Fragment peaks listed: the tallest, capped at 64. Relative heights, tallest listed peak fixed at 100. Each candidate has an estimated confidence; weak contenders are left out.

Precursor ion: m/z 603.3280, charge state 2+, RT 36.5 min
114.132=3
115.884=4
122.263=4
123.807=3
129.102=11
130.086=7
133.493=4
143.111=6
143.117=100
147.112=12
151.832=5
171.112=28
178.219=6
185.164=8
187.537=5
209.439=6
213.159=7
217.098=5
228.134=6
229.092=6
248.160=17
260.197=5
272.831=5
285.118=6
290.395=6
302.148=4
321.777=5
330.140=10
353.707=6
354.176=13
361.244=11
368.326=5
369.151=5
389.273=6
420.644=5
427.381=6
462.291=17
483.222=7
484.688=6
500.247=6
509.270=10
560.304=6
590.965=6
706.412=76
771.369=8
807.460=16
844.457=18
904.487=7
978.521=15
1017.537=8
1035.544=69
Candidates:
1) GLGGNTPFTLTK (very high)
Modifications: none; Precursor error: -3.1 ppm; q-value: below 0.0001; Protein's organism: Flavobacterium johnsoniae; Order not shown by the fragments: G1-L2, G4-N5, P7-F8
Ion assignments: 129.102 y1-H2O+ | 130.086 y1-NH3+ | 143.117 a2+ | 147.112 y1+ | 171.112 b2+ | 228.134 b3+ | 229.092 int(GGN) | 248.160 y2+ | 330.140 int(GGNT) | 353.707 y6++ | 361.244 y3+ | 462.291 y4+ | 483.222 b6-NH3+ | 500.247 b6+ | 509.270 y10-H2O++ | 560.304 int(PFTLT) | 706.412 y6+ | 807.460 y7+ | 978.521 y9+ | 1017.537 y10-H2O+ | 1035.544 y10+

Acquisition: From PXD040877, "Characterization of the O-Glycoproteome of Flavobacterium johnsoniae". This one is from Flavobacterium johnsoniae UW101. Sample conditions: strain: UW101; extract: SDS-PAGE gel bands, trypsin digest. Proteins were digested with trypsin. The instrument was Orbitrap Fusion Lumos.